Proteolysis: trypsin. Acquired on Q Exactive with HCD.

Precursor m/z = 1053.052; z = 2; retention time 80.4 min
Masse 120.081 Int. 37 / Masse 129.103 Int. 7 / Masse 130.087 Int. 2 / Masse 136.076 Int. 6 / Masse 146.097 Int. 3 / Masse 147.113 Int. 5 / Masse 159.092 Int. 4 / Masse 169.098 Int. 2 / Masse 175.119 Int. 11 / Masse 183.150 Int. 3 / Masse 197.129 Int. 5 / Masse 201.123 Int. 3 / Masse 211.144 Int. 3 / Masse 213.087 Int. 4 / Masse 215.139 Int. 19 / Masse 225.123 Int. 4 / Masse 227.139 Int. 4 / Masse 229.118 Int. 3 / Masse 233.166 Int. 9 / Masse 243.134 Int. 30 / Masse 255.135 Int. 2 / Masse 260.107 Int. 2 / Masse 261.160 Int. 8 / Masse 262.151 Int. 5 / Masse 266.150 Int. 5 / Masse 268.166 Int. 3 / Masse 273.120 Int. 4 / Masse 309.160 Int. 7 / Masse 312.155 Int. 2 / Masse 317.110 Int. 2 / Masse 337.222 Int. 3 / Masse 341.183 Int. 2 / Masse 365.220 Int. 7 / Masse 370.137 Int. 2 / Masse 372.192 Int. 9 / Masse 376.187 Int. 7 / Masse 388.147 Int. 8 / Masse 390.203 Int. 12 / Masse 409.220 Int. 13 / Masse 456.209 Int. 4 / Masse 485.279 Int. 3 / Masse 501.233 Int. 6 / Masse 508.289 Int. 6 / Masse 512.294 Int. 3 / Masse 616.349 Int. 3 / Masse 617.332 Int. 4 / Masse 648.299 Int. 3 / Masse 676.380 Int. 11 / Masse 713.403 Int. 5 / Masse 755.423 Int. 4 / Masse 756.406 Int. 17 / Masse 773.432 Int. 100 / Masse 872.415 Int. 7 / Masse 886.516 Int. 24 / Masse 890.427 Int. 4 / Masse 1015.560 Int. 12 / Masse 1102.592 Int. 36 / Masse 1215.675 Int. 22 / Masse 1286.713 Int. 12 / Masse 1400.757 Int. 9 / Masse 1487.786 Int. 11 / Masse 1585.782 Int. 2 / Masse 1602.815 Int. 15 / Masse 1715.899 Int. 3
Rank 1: ELFLDSNALSELPPAVFSR
Certainty: 0.99
Modifications: none; Chemical formula: C96H149N23O30; Intensity explained: 85%; Cleavages seen: 16 of 18; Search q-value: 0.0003
Assignments: 120.081 -> immonium F; 169.098 -> PA internal; 175.119 -> y1; 183.150 -> LP-CO internal; 201.123 -> LS internal; 211.144 -> LP internal; 215.139 -> a2; 225.123 -> b2-H2O; 229.118 -> LD internal; 233.166 -> LF-CO internal; 243.134 -> b2; 261.160 -> LF internal; 262.151 -> y2; 266.150 -> PPA internal; 268.166 -> PAV internal; 273.120 -> SNA internal; 317.110 -> DSN internal; 365.220 -> PPAV internal; 372.192 -> b3-H2O; 376.187 -> FLD internal; 388.147 -> DSNA internal; 390.203 -> b3; 409.220 -> y3; 485.279 -> b4-H2O; 508.289 -> y4; 676.380 -> y6; 755.423 -> y7-H2O; 756.406 -> y7-NH3; 773.432 -> y7; 872.415 -> b8-H2O; 886.516 -> y8; 890.427 -> b8; 1015.560 -> y9; 1102.592 -> y10; 1215.675 -> y11; 1286.713 -> y12; 1400.757 -> y13; 1487.786 -> y14; 1585.782 -> y15-NH3; 1602.815 -> y15; 1715.899 -> y16